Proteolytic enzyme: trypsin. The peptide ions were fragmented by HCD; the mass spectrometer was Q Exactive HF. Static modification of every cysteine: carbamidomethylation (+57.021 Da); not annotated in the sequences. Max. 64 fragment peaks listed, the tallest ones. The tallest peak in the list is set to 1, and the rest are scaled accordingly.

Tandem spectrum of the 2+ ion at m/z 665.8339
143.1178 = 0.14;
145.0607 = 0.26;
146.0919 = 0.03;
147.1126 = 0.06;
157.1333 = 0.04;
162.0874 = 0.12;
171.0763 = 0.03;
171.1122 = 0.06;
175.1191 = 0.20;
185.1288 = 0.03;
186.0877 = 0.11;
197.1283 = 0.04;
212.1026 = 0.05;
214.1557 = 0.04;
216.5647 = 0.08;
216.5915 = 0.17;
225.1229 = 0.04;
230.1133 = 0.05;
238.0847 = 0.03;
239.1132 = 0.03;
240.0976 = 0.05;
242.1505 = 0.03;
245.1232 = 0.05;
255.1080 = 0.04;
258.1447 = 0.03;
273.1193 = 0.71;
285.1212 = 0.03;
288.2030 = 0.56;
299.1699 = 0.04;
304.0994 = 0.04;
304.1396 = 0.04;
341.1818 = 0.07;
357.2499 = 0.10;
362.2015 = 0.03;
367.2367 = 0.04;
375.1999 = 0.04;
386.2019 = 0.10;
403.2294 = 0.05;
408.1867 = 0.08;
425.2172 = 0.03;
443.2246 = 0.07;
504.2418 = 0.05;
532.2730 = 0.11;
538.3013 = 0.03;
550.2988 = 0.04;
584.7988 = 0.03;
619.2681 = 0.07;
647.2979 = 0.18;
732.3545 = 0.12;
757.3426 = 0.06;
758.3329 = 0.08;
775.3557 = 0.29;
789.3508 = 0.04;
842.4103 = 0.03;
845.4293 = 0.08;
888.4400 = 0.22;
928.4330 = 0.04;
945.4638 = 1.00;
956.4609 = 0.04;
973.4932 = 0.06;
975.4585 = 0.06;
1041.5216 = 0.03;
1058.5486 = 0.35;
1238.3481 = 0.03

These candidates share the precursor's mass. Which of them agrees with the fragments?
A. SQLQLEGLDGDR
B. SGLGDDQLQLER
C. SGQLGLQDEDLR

Option C.

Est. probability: 99%
Peak identities: 175.12: y_1, 288.20: y_2, 403.23: y_3, 532.27: y_4, 647.30: y_5, 775.36: y_6, 888.44: y_7, 945.46: y_8, 1058.55: y_9, 145.06: b_2, 273.12: b_3, 386.20: b_4, 443.22: b_5, 928.43: b_9, 757.34: y_6-H2O, 758.33: y_6-NH3, 1041.52: y_9-NH3, 584.80: y_10-H2O^2+, 255.11: b_3-H2O, 425.22: b_5-H2O, 538.30: b_6-H2O, 245.12: a_3, 143.12: internal-LG-CO, 171.11: internal-LG, 186.09: internal-GQ, 214.16: internal-QL-CO, 242.15: internal-QL, 299.17: internal-GQL